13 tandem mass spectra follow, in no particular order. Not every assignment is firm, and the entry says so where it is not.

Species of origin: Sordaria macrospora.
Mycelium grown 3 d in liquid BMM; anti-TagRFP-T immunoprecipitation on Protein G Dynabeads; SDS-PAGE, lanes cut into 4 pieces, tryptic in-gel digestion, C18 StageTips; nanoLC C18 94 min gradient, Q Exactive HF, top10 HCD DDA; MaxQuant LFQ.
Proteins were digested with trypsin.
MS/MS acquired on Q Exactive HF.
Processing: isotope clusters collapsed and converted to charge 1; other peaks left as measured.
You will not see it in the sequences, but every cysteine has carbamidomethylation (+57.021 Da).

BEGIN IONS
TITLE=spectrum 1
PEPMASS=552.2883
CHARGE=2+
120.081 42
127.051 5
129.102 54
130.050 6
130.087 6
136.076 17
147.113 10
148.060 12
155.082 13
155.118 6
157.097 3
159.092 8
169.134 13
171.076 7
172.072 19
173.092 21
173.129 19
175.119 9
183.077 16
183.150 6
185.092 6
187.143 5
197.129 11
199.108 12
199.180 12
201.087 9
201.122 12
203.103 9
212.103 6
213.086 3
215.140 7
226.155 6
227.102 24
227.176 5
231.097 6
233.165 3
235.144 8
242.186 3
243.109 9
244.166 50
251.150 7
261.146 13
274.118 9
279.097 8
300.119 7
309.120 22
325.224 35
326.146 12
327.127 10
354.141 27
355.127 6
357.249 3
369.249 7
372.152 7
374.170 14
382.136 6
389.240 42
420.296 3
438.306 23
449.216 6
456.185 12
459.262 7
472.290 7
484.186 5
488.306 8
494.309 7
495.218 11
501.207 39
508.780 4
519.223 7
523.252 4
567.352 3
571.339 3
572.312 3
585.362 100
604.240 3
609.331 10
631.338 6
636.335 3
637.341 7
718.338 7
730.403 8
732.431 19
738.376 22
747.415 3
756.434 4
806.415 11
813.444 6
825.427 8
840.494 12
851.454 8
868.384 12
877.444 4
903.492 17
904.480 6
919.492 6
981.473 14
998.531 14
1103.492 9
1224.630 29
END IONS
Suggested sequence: EAGNFPVKLE (99%)
Annotation: {"120.081": "immonium F", "130.050": "y1-H2O", "148.060": "y1", "173.092": "a2", "183.077": "b2-H2O", "201.087": "b2", "243.109": "internal AGN", "261.146": "y2", "325.224": "internal PVK", "354.141": "b4-H2O", "355.127": "b4-NH3", "372.152": "b4", "389.240": "y3", "438.306": "internal PVKL", "472.290": "internal FPVK", "488.306": "y4", "501.207": "b5-H2O", "519.223": "b5", "567.352": "y5-H2O", "585.362": "y5", "732.431": "y6", "825.427": "b8-H2O", "903.492": "y8"}

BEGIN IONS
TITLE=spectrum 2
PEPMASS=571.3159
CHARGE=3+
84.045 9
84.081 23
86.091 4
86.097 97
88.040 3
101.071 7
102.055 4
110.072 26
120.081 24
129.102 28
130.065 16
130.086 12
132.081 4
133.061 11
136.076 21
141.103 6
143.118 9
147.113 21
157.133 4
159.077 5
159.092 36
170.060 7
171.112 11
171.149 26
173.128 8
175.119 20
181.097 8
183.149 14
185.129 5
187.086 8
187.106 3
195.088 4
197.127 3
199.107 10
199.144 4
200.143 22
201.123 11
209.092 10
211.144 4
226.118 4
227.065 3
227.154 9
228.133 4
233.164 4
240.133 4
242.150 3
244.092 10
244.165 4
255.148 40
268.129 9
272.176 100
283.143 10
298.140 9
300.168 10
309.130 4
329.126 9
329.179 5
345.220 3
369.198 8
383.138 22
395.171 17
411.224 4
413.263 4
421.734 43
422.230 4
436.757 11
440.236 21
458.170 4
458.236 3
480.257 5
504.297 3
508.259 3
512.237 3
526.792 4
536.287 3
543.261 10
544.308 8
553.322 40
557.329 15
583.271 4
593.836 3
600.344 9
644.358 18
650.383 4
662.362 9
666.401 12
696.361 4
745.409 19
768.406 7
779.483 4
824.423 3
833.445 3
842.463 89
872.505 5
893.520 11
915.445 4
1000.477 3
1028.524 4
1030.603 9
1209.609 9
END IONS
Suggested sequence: EPWIVGHNLLIAHGR (99%)
Annotation: {"84.045": "immonium E-H2O", "86.097": "immonium L/I", "102.055": "a1", "110.072": "immonium H", "159.092": "immonium W", "175.119": "y1", "199.107": "a2", "209.092": "b2-H2O", "309.130": "internal GHN", "369.198": "y3", "395.171": "b3-H2O", "440.236": "y4", "508.259": "b4-H2O", "536.287": "y5-NH3", "544.308": "y10²⁺", "553.322": "y5", "593.836": "y11²⁺", "650.383": "y12²⁺", "666.401": "y6", "779.483": "y7", "893.520": "y8", "915.445": "b8-H2O", "1028.524": "b9-H2O", "1030.603": "y9"}

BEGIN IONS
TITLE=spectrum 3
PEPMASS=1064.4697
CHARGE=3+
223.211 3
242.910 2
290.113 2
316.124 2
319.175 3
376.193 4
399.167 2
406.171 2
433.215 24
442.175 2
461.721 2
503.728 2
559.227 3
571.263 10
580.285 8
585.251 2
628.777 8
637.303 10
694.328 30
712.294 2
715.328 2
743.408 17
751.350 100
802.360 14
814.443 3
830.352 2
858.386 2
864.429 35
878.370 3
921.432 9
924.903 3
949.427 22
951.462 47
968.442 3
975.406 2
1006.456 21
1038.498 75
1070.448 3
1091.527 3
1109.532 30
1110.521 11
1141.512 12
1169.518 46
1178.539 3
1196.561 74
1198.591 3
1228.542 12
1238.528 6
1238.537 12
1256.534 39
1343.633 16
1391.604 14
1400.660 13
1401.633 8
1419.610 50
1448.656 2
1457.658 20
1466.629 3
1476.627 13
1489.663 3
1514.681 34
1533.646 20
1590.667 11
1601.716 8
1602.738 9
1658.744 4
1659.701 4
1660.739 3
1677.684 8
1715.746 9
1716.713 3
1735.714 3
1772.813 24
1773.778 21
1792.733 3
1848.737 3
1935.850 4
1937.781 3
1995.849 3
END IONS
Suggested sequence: QDAQNNVHMAHMVGGGSGSGSSSSASTSRSGSR (60%)
Annotation: {"319.175": "y3", "858.386": "y20²⁺", "1228.542": "b11-H2O", "1400.660": "y15", "1448.656": "a13", "1457.658": "y16", "1476.627": "b13", "1533.646": "b14", "1590.667": "b15", "1601.716": "y18", "1658.744": "y19", "1715.746": "y20", "1716.713": "b17-H2O", "1773.778": "b18-H2O", "1935.850": "b20"}

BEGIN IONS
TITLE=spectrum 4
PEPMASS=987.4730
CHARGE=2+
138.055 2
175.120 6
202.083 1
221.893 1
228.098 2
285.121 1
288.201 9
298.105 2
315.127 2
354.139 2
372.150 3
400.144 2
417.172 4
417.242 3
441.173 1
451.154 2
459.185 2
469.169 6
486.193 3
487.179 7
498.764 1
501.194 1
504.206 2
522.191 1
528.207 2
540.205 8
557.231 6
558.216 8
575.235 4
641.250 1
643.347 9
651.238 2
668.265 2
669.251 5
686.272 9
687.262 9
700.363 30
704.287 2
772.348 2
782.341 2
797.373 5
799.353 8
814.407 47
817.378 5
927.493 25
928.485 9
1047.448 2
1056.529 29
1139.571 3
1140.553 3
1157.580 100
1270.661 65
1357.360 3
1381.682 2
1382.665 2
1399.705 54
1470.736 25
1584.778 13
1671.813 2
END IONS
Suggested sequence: GTSGSNAEITEINGPEEIR (99%)
Annotation: {"175.120": "y1", "202.083": "internal SN", "228.098": "b3-H2O", "285.121": "b4-H2O", "288.201": "y2", "315.127": "internal NAE", "372.150": "b5-H2O", "417.242": "y3", "486.193": "b6-H2O", "487.179": "b6-NH3", "504.206": "b6", "557.231": "b7-H2O", "558.216": "b7-NH3", "575.235": "b7", "643.347": "y5", "686.272": "b8-H2O", "687.262": "b8-NH3", "700.363": "y6", "704.287": "b8", "797.373": "y7-NH3", "799.353": "b9-H2O", "814.407": "y7", "817.378": "b9", "927.493": "y8", "1047.448": "b11", "1056.529": "y9", "1139.571": "y10-H2O", "1140.553": "y10-NH3", "1157.580": "y10", "1270.661": "y11", "1381.682": "y12-H2O", "1382.665": "y12-NH3", "1399.705": "y12", "1470.736": "y13", "1584.778": "y14", "1671.813": "y15"}

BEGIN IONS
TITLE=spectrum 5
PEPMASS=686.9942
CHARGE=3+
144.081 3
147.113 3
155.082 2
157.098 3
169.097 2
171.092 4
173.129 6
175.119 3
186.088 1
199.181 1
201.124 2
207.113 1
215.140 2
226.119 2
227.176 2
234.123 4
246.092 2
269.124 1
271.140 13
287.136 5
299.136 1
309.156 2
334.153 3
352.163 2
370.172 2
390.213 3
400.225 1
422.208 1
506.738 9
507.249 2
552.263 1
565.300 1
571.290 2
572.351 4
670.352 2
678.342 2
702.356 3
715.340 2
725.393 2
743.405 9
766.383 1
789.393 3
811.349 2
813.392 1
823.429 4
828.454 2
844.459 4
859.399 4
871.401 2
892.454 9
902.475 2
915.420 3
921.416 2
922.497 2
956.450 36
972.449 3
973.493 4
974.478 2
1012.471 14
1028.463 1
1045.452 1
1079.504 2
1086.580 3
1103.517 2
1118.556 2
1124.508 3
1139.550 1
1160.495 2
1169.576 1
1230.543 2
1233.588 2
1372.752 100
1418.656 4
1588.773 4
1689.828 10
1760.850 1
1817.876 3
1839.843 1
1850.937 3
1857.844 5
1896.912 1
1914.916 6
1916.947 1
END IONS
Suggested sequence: SGPGATGINADSELSHAM(ox)SIK (90%)
Annotation: {"147.113": "y1", "271.140": "a4", "299.136": "b4", "352.163": "b5-H2O", "370.172": "b5", "507.249": "y9-H2O²⁺", "565.300": "y5", "702.356": "y6", "725.393": "y7-CH4SO", "766.383": "y14²⁺", "789.393": "y7", "902.475": "y8", "1028.463": "b12", "1118.556": "y10", "1169.576": "y11-CH4SO", "1233.588": "y11", "1418.656": "y13", "1588.773": "y15", "1689.828": "y16", "1760.850": "y17", "1817.876": "y18", "1850.937": "y19-CH4SO", "1896.912": "y19-H2O", "1914.916": "y19"}

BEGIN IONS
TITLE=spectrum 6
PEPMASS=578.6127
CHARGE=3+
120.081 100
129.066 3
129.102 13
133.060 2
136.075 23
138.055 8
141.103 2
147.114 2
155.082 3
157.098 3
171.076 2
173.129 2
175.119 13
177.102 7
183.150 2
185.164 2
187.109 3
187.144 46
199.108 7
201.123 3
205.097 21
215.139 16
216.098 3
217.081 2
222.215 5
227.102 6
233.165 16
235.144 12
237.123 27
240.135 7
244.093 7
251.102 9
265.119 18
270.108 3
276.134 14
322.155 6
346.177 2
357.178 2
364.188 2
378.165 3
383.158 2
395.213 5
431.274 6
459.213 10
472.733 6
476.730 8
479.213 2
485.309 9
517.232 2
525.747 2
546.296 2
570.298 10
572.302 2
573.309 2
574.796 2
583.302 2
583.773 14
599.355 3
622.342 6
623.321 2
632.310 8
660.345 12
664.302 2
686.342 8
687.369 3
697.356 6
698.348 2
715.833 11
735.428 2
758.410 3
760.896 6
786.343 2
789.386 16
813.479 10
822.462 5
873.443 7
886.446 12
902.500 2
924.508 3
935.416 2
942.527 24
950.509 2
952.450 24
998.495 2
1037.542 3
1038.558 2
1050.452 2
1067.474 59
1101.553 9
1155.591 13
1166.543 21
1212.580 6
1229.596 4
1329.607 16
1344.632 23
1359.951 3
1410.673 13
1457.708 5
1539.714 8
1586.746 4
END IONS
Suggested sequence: FGVTYVDYENDQKR (90%)
Annotation: {"120.081": "immonium F", "129.102": "internal GV-CO", "136.075": "immonium Y", "157.098": "internal GV", "173.129": "internal VT-CO", "175.119": "y1", "177.102": "a2", "201.123": "internal VT", "205.097": "b2", "216.098": "internal EN-CO", "237.123": "internal TY-CO", "244.093": "internal EN", "265.119": "internal TY", "346.177": "internal VTY-H2O", "364.188": "internal VTY", "378.165": "internal YVD", "431.274": "y3", "476.730": "y7²⁺", "479.213": "internal TYVD", "546.296": "y4", "583.773": "y9²⁺", "660.345": "y5", "715.833": "y11²⁺", "789.386": "y6", "935.416": "y7-NH3", "952.450": "y7", "1050.452": "y8-NH3", "1067.474": "y8", "1166.543": "y9", "1329.607": "y10", "1586.746": "y13"}

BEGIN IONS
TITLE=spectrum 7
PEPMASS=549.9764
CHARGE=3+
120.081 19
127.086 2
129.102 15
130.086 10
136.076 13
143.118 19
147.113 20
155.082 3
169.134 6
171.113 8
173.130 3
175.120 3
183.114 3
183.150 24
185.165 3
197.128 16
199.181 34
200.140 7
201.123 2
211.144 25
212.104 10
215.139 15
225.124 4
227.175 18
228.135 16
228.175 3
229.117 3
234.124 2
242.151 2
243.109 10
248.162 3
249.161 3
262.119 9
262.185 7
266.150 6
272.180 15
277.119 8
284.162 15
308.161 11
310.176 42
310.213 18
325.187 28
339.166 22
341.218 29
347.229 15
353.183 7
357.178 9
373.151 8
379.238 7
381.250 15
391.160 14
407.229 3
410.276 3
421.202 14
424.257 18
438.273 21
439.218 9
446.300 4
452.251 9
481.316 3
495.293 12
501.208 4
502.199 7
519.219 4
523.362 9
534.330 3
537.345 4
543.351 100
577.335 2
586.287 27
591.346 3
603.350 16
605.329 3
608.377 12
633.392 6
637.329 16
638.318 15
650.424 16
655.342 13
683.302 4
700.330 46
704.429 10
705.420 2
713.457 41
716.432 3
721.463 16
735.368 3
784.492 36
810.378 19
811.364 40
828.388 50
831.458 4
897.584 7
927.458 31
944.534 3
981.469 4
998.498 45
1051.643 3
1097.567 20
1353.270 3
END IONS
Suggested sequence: LLNPLVAVQNFEYK (99%)
Annotation: {"120.081": "immonium F", "129.102": "y1-H2O", "130.086": "y1-NH3", "136.076": "immonium Y", "143.118": "internal VA-CO", "147.113": "y1", "171.113": "internal VA", "183.150": "internal PL-CO", "199.181": "a2", "200.140": "internal LN-CO", "211.144": "internal PL", "212.104": "internal NP", "227.175": "b2", "228.135": "internal LN", "234.124": "internal NF-CO", "243.109": "internal QN", "262.119": "internal NF", "277.119": "internal FE", "310.176": "y2", "310.213": "internal PLV", "325.187": "internal LNP", "341.218": "b3", "373.151": "internal NFE-H2O", "381.250": "internal PLVA", "391.160": "internal NFE", "410.276": "a4", "424.257": "internal NPLV", "438.273": "b4", "439.218": "y3", "519.219": "internal QNFE", "534.330": "b5-NH3", "586.287": "y4", "608.377": "internal PLVAVQ", "633.392": "b6-NH3", "650.424": "b6", "683.302": "y5-NH3", "700.330": "y5", "704.429": "b7-NH3", "721.463": "b7", "810.378": "y6-H2O", "811.364": "y6-NH3", "828.388": "y6", "927.458": "y7", "981.469": "y8-NH3", "998.498": "y8", "1097.567": "y9"}

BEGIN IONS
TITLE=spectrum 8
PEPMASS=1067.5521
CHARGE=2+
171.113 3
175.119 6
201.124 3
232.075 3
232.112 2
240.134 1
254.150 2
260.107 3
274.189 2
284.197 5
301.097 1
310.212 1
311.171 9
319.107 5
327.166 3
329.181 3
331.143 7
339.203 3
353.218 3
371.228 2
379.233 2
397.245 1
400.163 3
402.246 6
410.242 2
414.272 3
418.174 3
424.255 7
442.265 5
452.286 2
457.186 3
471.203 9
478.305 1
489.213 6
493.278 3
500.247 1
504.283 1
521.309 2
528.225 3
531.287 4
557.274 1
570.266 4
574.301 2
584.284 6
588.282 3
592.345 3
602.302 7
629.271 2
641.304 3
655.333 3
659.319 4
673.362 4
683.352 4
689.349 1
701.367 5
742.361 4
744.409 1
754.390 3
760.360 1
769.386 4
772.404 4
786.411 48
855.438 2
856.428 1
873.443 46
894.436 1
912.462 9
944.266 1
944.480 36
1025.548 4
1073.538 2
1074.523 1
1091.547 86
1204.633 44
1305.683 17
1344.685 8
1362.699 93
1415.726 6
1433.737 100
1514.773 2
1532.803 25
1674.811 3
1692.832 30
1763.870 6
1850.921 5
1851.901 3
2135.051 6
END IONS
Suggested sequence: GLLSACVAGTIFASPSAEQVR (99%)
Annotation: {"171.113": "b2", "175.119": "y1", "201.124": "internal LS", "232.075": "internal AC", "232.112": "internal CV-CO", "260.107": "internal CV", "274.189": "y2", "284.197": "b3", "301.097": "internal SAC-H2O", "319.107": "internal SAC", "329.181": "internal VAGT", "331.143": "internal ACV", "353.218": "b4-H2O", "371.228": "b4", "402.246": "y3", "414.272": "a5", "418.174": "internal SACV", "424.255": "b5-H2O", "442.265": "b5", "531.287": "y4", "574.301": "a6", "584.284": "b6-H2O", "602.302": "b6", "683.352": "b7-H2O", "689.349": "y6", "701.367": "b7", "744.409": "a8", "754.390": "b8-H2O", "769.386": "y7-NH3", "772.404": "b8", "786.411": "y7", "855.438": "y8-H2O", "873.443": "y8", "912.462": "b10-H2O", "944.480": "y9", "1025.548": "b11-H2O", "1073.538": "y10-H2O", "1074.523": "y10-NH3", "1091.547": "y10", "1204.633": "y11", "1305.683": "y12", "1344.685": "y13-H2O", "1362.699": "y13", "1415.726": "y14-H2O", "1433.737": "y14", "1514.773": "b16-H2O", "1674.811": "y16-H2O", "1692.832": "y16", "1763.870": "y17", "1850.921": "y18"}

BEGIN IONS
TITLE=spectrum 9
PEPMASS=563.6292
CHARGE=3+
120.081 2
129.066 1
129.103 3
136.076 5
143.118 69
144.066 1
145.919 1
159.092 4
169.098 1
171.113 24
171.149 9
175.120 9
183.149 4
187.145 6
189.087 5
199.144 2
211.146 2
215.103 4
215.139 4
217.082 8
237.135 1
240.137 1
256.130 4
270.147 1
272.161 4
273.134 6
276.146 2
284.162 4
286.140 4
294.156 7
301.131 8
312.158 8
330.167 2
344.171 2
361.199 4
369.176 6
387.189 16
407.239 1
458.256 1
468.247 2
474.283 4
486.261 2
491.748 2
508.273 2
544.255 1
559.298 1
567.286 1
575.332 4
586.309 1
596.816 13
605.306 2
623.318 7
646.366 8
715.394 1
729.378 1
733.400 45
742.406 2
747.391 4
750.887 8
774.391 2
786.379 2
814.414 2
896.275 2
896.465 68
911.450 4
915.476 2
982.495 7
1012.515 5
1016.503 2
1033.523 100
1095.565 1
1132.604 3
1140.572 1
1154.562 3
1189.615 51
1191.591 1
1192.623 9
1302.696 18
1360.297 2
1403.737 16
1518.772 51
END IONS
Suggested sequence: AVDTIGVHYSATLWR (99%)
Annotation: {"136.076": "immonium Y", "143.118": "a2", "159.092": "immonium W", "171.113": "b2", "175.120": "y1", "187.145": "internal TI-CO", "189.087": "internal DT-CO", "215.103": "internal VD", "215.139": "internal TI", "217.082": "internal DT", "237.135": "internal VH", "272.161": "internal TIG", "273.134": "internal HY-CO", "286.140": "b3", "294.156": "internal GVH", "301.131": "internal HY", "312.158": "internal DTI-H2O", "330.167": "internal DTI", "344.171": "y2-NH3", "361.199": "y2", "369.176": "b4-H2O", "387.189": "b4", "407.239": "internal IGVH", "474.283": "y3", "575.332": "y4", "586.309": "y10-H2O²⁺", "646.366": "y5", "715.394": "y6-H2O", "733.400": "y6", "750.887": "y13-H2O²⁺", "896.465": "y7", "1016.503": "y8-NH3", "1033.523": "y8", "1189.615": "y10", "1302.696": "y11", "1403.737": "y12", "1518.772": "y13"}

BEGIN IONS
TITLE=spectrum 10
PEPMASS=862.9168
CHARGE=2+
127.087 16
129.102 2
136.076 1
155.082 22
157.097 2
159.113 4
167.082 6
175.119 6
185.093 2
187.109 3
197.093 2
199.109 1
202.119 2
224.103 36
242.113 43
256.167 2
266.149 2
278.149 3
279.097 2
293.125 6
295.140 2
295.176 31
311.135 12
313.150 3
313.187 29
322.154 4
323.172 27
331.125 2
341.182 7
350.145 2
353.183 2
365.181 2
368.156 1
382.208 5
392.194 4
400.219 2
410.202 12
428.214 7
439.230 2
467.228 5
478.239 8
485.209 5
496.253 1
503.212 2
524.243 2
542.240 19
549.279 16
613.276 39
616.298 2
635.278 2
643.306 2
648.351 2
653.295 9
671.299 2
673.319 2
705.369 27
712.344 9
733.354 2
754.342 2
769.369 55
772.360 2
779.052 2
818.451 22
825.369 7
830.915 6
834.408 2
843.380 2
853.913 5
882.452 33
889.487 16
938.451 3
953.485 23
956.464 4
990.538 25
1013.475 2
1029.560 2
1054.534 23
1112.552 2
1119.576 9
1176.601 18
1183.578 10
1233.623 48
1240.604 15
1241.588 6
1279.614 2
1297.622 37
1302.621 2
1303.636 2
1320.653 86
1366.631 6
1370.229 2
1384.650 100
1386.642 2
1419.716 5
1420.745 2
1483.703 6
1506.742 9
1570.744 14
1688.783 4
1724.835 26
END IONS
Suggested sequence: GPSVSGGETALGVAGYM(ox)R (99%)
Annotation: {"127.087": "a2", "129.102": "internal GV-CO", "136.076": "immonium Y", "155.082": "b2", "157.097": "internal GV", "159.113": "internal SV-CO", "167.082": "internal PS-H2O", "175.119": "y1", "185.093": "internal PS", "187.109": "internal SV", "224.103": "b3-H2O", "242.113": "b3", "313.187": "a4", "322.154": "y2", "323.172": "b4-H2O", "331.125": "internal SGGE", "341.182": "b4", "400.219": "a5", "410.202": "b5-H2O", "428.214": "b5", "467.228": "b6-H2O", "478.239": "y4-CH4SO", "524.243": "b7-H2O", "542.240": "y4", "549.279": "y5-CH4SO", "613.276": "y5", "643.306": "a8", "648.351": "y6-CH4SO", "653.295": "b8-H2O", "671.299": "b8", "705.369": "y7-CH4SO", "712.344": "y6", "733.354": "y15-H2O²⁺", "754.342": "b9-H2O", "769.369": "y7", "818.451": "y8-CH4SO", "825.369": "b10-H2O", "830.915": "parent-CH4SO²⁺", "834.408": "y17²⁺", "843.380": "b10", "853.913": "parent-H2O²⁺", "882.452": "y8", "889.487": "y9-CH4SO", "938.451": "b11-H2O", "953.485": "y9", "956.464": "b11", "990.538": "y10-CH4SO", "1054.534": "y10", "1112.552": "b13", "1119.576": "y11-CH4SO", "1176.601": "y12-CH4SO", "1233.623": "y13-CH4SO", "1240.604": "b15", "1279.614": "y13-H2O", "1297.622": "y13", "1320.653": "y14-CH4SO", "1366.631": "y14-H2O", "1384.650": "y14", "1419.716": "y15-CH4SO", "1483.703": "y15", "1570.744": "y16", "1724.835": "parent"}

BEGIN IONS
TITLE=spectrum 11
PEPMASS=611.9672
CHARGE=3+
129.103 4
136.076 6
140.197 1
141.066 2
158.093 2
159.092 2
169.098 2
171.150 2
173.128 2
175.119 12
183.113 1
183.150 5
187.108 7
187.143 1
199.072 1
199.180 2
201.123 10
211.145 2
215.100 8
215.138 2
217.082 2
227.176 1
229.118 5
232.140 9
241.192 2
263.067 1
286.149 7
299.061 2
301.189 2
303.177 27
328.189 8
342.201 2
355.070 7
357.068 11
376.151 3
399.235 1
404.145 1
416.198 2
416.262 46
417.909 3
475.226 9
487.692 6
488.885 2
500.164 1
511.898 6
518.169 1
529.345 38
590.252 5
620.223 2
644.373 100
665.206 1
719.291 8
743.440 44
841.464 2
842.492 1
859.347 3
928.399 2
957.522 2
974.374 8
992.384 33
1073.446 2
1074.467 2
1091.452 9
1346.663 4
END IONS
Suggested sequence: VDLM(ox)DEGTDVVDILAGR (99%)
Annotation: {"158.093": "y1-NH3", "175.119": "y1", "187.108": "a2", "199.072": "internal TD-H2O", "199.180": "internal IL-CO", "201.123": "internal DL-CO", "215.100": "b2", "217.082": "internal TD", "227.176": "internal IL", "229.118": "internal DL", "232.140": "y2", "263.067": "internal M(ox)D", "286.149": "y3-NH3", "303.177": "y3", "328.189": "b3", "342.201": "internal DIL", "376.151": "internal DLM(ox)", "399.235": "y4-NH3", "416.262": "y4", "475.226": "b4", "529.345": "y5", "590.252": "b5", "644.373": "y6", "719.291": "b6", "743.440": "y7", "859.347": "b8-H2O", "957.522": "y9", "974.374": "b9-H2O", "992.384": "b9", "1073.446": "b10-H2O", "1091.452": "b10"}

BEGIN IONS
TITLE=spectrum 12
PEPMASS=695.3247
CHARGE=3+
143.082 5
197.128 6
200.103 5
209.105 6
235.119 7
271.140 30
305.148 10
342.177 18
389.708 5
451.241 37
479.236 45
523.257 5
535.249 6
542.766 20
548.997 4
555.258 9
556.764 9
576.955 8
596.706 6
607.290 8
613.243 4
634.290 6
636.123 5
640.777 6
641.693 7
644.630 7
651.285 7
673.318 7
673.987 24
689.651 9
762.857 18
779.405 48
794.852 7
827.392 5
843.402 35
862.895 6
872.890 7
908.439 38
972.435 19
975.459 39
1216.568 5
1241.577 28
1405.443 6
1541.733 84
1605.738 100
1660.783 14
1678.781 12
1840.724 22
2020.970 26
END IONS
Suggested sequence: AAQAHPVEGNHEGSYLTM(ox)R (90%)
Annotation: {"143.082": "b2", "197.128": "internal PV", "200.103": "internal AQ", "209.105": "internal AH", "235.119": "internal HP", "271.140": "b3", "342.177": "b4", "451.241": "a5", "479.236": "b5", "523.257": "y9-CH4SO²⁺", "555.258": "y9²⁺", "556.764": "b11²⁺", "634.290": "internal PVEGNH", "640.777": "y11²⁺", "689.651": "parent-NH3³⁺", "779.405": "y7-CH4SO", "794.852": "y14-NH3²⁺", "843.402": "y7", "862.895": "y15-H2O²⁺", "872.890": "b17-H2O²⁺", "972.435": "y8", "975.459": "b10", "1216.568": "y11-CH4SO", "1241.577": "b12", "1541.733": "y14-CH4SO", "1605.738": "y14"}

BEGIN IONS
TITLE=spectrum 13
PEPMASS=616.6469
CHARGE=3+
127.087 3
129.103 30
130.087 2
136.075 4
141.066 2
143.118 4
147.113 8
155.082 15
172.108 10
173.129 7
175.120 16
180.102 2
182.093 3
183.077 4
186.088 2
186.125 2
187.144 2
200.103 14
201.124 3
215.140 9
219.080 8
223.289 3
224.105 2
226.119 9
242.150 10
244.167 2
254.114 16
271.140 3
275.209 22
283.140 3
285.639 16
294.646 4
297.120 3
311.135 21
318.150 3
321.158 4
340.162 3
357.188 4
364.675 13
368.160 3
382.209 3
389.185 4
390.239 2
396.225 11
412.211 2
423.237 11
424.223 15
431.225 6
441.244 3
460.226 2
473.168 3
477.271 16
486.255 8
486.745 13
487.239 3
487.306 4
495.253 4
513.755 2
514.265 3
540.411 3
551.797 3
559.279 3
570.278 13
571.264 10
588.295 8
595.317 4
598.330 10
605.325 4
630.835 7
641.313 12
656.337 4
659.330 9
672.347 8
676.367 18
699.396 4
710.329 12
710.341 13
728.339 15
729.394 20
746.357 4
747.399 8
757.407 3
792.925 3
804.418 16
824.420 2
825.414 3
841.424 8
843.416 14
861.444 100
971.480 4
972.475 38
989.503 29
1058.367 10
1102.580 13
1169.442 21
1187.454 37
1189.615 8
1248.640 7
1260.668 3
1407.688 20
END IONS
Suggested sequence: QAAGLM(ox)ASLQGGAAQSDKK (99%)
Annotation: {"129.103": "y1-H2O", "130.087": "y1-NH3", "147.113": "y1", "172.108": "a2", "173.129": "internal SL-CO", "182.093": "b2-H2O", "183.077": "b2-NH3", "186.088": "internal QG", "200.103": "b2", "201.124": "internal SL", "219.080": "internal M(ox)A", "242.150": "internal LQ", "254.114": "b3-NH3", "271.140": "b3", "275.209": "y2", "311.135": "b4-NH3", "318.150": "internal GLM(ox)", "389.185": "internal AGLM(ox)", "390.239": "y3", "423.237": "b5-H2O", "424.223": "b5-NH3", "431.225": "y9²⁺", "441.244": "b5", "477.271": "y4", "486.255": "y10-H2O²⁺", "486.745": "y10-NH3²⁺", "495.253": "y10²⁺", "551.797": "y11²⁺", "570.278": "b6-H2O", "571.264": "b6-NH3", "588.295": "y5-NH3", "595.317": "y12²⁺", "605.325": "y5", "630.835": "y13²⁺", "641.313": "b7-H2O", "659.330": "b7", "676.367": "y6", "728.339": "b8-H2O", "729.394": "y7-H2O", "746.357": "b8", "747.399": "y7", "804.418": "y8", "841.424": "b9-H2O", "843.416": "y9-H2O", "861.444": "y9", "971.480": "y10-H2O", "972.475": "y10-NH3", "989.503": "y10", "1102.580": "y11", "1189.615": "y12", "1260.668": "y13", "1407.688": "y14"}